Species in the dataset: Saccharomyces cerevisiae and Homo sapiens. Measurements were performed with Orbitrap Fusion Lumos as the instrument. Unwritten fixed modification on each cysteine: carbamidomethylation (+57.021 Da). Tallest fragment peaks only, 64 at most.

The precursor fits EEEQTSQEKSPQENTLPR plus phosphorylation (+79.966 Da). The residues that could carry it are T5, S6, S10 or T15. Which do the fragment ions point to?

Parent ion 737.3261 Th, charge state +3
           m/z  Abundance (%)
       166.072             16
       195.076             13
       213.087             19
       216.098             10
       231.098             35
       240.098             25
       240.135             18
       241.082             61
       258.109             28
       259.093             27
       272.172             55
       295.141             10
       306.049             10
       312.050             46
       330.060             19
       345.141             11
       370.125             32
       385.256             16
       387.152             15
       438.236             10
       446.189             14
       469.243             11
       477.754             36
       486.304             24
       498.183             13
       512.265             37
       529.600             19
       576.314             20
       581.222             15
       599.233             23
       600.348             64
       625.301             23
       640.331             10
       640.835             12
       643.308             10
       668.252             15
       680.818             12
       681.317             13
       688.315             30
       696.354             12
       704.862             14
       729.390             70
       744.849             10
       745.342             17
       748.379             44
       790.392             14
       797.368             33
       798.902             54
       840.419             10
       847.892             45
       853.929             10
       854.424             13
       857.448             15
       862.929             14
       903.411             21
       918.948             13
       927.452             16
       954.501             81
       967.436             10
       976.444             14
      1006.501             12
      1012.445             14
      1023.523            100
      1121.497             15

Assigned site S10: EEEQTSQEKS(+79.97)PQENTLPR. y10++ at 625.301 and y9 at 1121.497 can be explained by S10 but not by S6. y10++ at 625.301, y13++ at 797.368 and y9 at 1121.497 will fit S10 but will not fit T5. Ion evidence (y5 at 600.348, y6 at 729.390 and y8 at 954.501) fits S10, not T15.

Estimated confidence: 0.99
Interpreted peaks: 272.17 -> y2, 385.26 -> y3, 486.30 -> y4, 600.35 -> y5, 729.39 -> y6, 857.45 -> y7, 954.50 -> y8, 477.75 -> y8++, 1121.50 -> y9, 625.30 -> y10++, 797.37 -> y13++, 847.89 -> y14++, 976.44 -> y16++, 259.09 -> b2, 840.42 -> y7-NH3, 469.24 -> y8-NH3++, 1023.52 -> y9-H3PO4, 512.27 -> y9-H3PO4++, 576.31 -> y10-H3PO4++, 640.84 -> y11-H3PO4++, 680.82 -> y11-H2O++, 704.86 -> y12-H3PO4++, 744.85 -> y12-H2O++, 745.34 -> y12-NH3++, 748.38 -> y13-H3PO4++, 798.90 -> y14-H3PO4++, 862.93 -> y15-H3PO4++, 903.41 -> y15-NH3++, 927.45 -> y16-H3PO4++, 967.44 -> y16-H2O++, 241.08 -> b2-H2O, 370.13 -> b3-H2O, 498.18 -> b4-H2O, 599.23 -> b5-H2O, 231.10 -> a2, 216.10 -> int(SQ), 240.10 -> int(EQ-H2O), 258.11 -> int(EQ), 345.14 -> int(SQE), 387.15 -> int(EEQ), 446.19 -> int(EQTS), 681.32 -> y11-H2O++ isotope